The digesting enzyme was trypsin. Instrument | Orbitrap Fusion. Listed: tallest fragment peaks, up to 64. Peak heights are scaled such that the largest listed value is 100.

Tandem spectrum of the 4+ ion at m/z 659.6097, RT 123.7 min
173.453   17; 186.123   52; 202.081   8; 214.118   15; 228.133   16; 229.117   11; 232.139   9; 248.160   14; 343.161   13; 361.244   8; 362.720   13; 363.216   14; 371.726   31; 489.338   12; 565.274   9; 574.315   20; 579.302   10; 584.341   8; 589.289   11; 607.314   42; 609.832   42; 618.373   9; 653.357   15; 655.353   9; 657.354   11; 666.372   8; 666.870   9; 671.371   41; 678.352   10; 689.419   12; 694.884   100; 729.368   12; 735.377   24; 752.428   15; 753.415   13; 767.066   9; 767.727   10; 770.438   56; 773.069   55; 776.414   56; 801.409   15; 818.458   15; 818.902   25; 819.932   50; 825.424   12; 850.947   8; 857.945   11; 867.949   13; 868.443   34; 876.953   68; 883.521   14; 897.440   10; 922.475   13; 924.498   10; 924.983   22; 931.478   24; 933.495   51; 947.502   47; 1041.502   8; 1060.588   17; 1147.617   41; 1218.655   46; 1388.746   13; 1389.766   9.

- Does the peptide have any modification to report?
  The answer is no.

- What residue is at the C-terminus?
  Lysine, i.e. K.

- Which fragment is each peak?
  694.884 -> y13^2 | 876.953 -> y16^2 | 770.438 -> b7 | 776.414 -> y14^2 | 933.495 -> y17^2 | 819.932 -> y15^2 | 947.502 -> y8 | 1218.655 -> y11 | 609.832 -> y11^2 | 1147.617 -> y10 | 671.371 -> b6 | 868.443 -> y16-NH3^2 | 924.983 -> y17-NH3^2 | 574.315 -> y10^2 | 1060.588 -> y9 | 228.133 -> int(IN) | 653.357 -> b6-H2O | 752.428 -> b7-H2O | 818.458 -> y7 | 248.160 -> y2 | 883.521 -> b8 | 753.415 -> b7-NH3 | 867.949 -> y16-H2O^2 | 689.419 -> y6 | 489.338 -> y4 | 229.117 -> b2 | 666.870 -> y12^2 13C | 655.353 -> precursor-NH3^4 | 584.341 -> b5 | 666.372 -> y12^2 | 202.081 -> int(NS) | 361.244 -> y3

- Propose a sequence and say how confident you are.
  IDKINSVLNSYGIASIEEAEKITK - confident

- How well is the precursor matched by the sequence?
  The mass error is -0.7 ppm, as the calculated m/z is 659.6102.